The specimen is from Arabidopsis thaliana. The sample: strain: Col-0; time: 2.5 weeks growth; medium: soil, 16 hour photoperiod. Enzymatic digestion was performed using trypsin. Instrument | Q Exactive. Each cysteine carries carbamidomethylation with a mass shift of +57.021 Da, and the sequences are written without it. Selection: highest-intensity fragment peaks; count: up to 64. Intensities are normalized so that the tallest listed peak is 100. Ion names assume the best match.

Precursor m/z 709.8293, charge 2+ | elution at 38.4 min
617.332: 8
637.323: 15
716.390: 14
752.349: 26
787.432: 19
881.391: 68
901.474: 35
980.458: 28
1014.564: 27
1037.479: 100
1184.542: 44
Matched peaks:
  637.323 y5
  752.349 y6
  881.391 y7
  980.458 y8
  1037.479 y9
  1184.542 y10
Putative IDs:
  FSFGVEDFEDVK (0.99)
Modifications: none; Theoretical neutral mass: 1417.6402 Da; Error: +2.7 ppm; Cleavages seen: 6 of 11; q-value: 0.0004; Precursor neutral mass: 1417.644 Da
Likely interfering peptide: EAGFLNAVDEVVR, charge 2, m/z 709.87; its peaks: y6 716.390, y7 787.432, y8 901.474, y9 1014.564